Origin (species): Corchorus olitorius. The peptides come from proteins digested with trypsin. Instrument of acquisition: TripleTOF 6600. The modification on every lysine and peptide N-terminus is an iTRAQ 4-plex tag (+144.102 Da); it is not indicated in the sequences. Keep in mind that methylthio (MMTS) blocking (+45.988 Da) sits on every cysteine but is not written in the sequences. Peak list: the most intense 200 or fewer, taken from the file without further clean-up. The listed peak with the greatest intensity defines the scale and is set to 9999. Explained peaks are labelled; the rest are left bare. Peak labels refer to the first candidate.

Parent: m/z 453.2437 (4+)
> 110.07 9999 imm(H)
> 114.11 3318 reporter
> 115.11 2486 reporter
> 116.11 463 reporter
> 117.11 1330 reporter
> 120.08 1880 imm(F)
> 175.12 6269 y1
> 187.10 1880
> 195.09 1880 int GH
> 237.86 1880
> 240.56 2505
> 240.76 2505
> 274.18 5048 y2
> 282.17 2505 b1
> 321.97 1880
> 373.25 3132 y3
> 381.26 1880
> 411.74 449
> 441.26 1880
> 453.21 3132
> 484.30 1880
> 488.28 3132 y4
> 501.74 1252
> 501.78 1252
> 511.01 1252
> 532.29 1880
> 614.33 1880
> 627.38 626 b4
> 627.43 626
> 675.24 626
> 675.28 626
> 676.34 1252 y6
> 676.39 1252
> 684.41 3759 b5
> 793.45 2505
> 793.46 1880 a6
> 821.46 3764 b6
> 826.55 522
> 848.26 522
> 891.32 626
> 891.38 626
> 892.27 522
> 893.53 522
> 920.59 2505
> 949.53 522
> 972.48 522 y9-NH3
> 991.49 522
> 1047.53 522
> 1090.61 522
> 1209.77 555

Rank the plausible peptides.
{"HVVFGHVVDGMDVVR": "99%"}